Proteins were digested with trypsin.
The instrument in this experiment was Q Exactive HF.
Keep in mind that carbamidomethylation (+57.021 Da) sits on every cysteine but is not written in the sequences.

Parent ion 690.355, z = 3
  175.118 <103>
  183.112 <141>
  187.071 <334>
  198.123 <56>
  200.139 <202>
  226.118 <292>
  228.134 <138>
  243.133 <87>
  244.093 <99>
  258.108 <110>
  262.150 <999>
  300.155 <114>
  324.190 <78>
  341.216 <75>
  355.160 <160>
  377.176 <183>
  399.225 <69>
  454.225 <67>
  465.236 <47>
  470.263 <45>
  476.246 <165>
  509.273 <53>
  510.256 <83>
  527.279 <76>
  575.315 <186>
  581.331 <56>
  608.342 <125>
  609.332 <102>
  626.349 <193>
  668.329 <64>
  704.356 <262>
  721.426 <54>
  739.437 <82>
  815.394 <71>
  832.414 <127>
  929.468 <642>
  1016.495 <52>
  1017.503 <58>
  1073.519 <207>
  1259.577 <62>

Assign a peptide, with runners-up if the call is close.
QVLEGVIAGEGSPQEVVDSR [0.99]

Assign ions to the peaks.
mz,ion
175.118,y1
187.071,internal EG
198.123,internal PQ-CO
200.139,a2
226.118,internal PQ
228.134,b2
243.133,internal LE
244.093,internal GEG
258.108,internal QE
262.150,y2
300.155,internal LEG
324.190,b3-NH3
341.216,b3
355.160,internal PQE
377.176,y3
399.225,internal VLEG
454.225,internal PQEV
465.236,y8++
470.263,b4
476.246,y4
509.273,b5-H2O
510.256,b5-NH3
527.279,b5
575.315,y5
608.342,b6-H2O
626.349,b6
704.356,y6
721.426,b7-H2O
739.437,b7
815.394,y7-NH3
832.414,y7
929.468,y8
1016.495,y9
1017.503,y9 13C
1073.519,y10
1259.577,y12

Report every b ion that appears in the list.
b2, b3, b4, b5, b6 and b7.

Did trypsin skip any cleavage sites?
No missed sites.